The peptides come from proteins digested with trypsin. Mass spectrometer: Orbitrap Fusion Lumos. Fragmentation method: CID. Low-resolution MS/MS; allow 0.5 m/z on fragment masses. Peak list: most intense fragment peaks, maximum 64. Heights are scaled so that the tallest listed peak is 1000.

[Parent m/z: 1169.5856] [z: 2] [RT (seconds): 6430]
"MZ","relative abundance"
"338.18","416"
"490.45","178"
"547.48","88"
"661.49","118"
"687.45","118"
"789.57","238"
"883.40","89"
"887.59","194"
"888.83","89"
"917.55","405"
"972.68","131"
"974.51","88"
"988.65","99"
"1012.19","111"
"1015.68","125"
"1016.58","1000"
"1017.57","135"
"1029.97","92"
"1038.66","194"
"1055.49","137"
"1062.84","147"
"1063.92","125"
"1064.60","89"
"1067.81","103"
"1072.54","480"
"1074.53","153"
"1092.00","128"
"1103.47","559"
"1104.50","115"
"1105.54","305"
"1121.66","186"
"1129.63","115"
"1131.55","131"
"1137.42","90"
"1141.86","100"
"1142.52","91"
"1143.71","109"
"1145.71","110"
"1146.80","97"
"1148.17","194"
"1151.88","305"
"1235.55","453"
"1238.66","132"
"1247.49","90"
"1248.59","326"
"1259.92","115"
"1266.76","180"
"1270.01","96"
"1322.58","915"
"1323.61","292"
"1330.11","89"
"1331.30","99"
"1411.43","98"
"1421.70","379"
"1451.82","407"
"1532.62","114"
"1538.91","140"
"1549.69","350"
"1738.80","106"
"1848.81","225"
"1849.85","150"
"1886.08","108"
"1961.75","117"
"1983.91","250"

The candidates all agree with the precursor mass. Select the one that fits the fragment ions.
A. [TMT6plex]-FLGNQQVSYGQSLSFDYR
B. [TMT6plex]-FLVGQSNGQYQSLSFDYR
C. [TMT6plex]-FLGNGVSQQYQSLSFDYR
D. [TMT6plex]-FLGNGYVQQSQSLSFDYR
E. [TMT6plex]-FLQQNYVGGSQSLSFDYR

[TMT6plex]-FLGNQQVSYGQSLSFDYR (A). b and y ion matches: 23 for A, 12 for B, 14 for C, 14 for D and 12 for E.

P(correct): 0.99
Ion assignments:
338.18 y2
490.45 b2
547.48 b3
661.49 b4
687.45 y5
789.57 b5
887.59 y7
917.55 b6
972.68 y17-H2O 2+
988.65 a7
1015.68 y8
1016.58 b7
1017.57 b7 isotope
1055.49 y9-NH3
1072.54 y9
1103.47 b8
1104.50 b8 isotope
1235.55 y10
1238.66 a9
1248.59 b9-H2O
1266.76 b9
1322.58 y11
1421.70 y12
1451.82 b11
1532.62 y13-NH3
1538.91 b12
1549.69 y13
1738.80 b14
1848.81 y16
1849.85 y16 isotope
1886.08 b15
1961.75 y17
1983.91 b16-NH3